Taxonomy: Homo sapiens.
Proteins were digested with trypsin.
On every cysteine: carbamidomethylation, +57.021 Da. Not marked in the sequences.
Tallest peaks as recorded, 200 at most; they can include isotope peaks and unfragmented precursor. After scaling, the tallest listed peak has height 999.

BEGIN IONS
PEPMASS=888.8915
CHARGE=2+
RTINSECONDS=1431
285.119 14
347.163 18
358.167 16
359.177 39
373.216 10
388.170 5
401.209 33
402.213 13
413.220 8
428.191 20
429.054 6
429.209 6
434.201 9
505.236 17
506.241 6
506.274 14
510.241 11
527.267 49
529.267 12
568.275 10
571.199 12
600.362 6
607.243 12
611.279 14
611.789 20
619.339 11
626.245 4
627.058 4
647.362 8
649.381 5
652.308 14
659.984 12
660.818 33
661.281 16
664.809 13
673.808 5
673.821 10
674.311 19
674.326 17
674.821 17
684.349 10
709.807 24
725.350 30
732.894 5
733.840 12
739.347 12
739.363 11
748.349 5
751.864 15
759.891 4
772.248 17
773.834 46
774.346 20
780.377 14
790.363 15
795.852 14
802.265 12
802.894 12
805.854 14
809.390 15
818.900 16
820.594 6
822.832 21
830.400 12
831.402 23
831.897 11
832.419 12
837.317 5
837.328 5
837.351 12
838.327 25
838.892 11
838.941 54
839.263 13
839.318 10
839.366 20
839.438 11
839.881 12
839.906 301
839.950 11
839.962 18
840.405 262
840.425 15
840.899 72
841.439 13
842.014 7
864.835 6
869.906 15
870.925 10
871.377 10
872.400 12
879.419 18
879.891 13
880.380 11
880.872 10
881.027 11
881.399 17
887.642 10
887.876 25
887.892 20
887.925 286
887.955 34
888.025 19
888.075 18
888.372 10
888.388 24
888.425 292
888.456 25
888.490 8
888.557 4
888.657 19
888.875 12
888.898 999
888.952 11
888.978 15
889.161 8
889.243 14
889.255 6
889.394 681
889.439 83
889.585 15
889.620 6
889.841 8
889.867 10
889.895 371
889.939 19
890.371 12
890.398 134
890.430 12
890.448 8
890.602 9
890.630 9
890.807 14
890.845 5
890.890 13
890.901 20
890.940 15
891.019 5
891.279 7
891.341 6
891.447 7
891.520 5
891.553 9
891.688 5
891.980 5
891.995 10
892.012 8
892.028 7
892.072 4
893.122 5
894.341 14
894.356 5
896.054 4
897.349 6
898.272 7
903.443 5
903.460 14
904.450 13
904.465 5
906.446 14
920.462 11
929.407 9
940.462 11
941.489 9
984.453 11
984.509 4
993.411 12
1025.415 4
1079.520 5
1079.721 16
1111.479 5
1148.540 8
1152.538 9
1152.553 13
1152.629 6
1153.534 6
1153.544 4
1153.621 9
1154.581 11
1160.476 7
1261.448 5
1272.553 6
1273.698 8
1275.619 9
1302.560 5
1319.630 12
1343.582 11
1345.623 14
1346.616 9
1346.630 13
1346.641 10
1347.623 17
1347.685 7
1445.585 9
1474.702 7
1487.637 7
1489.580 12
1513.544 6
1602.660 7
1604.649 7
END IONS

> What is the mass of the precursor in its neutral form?
The value is 1775.768 Da, the product of (m/z − 1.00728) and 2.

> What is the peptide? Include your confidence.
VMQVS(ph)PDGQHLASGDR (0.99)

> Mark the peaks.
| m/z | ion |
|---|---|
| 839.906 | precursor-98(2+) |
| 840.405 | precursor-98(2+) iso1 |
| 527.267 | b5-98 |
| 773.834 | y14(2+) |
| 359.177 | b3 |
| 660.818 | y13-98(2+) |
| 709.807 | y13(2+) |
| 839.366 | y15(2+) |
| 347.163 | y3 |
| 505.236 | y5 |
| 790.363 | y15-98(2+) |
| 611.279 | y12-98(2+) |
| 894.341 | b8 |
| 879.891 | precursor-18(2+) |
| 739.347 | b7-98 |
| 1343.582 | b12 |
| 880.380 | precursor-17(2+) |
| 940.462 | y9 |
| 434.201 | y4 |
| 1152.538 | y11 |
| 1602.660 | b15 |
| 1487.637 | b14 |
| 506.241 | y5 iso1 |
| 1272.553 | b11 |
| 1153.534 | y11 iso1 |
| 837.317 | b7 |

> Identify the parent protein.
WD repeat-containing protein 62 (WDR62, O43379), residues 497 to 512.

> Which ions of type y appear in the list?
y3, y4, y5, y9, y11, y13, y14 and y15.

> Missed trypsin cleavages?
No site was missed.